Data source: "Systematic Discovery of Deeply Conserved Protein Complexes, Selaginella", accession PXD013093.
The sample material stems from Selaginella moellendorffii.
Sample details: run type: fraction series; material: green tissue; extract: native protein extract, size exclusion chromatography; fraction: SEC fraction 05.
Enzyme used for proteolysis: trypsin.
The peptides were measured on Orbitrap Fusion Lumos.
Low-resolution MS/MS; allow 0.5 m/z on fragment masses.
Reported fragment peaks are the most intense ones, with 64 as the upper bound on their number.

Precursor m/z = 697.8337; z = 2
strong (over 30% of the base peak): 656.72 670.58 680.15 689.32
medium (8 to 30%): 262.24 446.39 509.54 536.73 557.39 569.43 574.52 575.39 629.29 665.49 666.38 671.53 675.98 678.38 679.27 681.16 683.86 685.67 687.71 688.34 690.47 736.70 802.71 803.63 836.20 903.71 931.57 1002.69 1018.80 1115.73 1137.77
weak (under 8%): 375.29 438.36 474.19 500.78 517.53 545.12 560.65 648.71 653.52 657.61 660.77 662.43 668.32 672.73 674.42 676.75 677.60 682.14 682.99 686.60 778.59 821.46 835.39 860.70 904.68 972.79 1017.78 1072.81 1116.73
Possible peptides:
- EQSM[Oxidation]TIDGAAISR	99%
Mods: oxidation on M4 | Theoretical neutral mass: 1393.6507 Da | Matched intensity: 24% | Bonds covered: 8 of 12 | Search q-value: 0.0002 | Measured neutral mass: 1393.653 Da | Order not fixed by the main ion series: E1-Q2, S3-M4, I6-D7, S12-R13
Annotation: 1002.69 b10-H2O, 574.52 y6, 931.57 b9-H2O, 903.71 y9, 1115.73 b11-H2O, 803.63 b7-H2O, 446.39 y4, 802.71 y8, 1137.77 y11, 262.24 y2, 557.39 y6-NH3, 569.43 y11 2+, 860.70 b8-H2O, 517.53 y5, 375.29 y3, 821.46 b7, 474.19 b4-H2O, 904.68 y9 isotope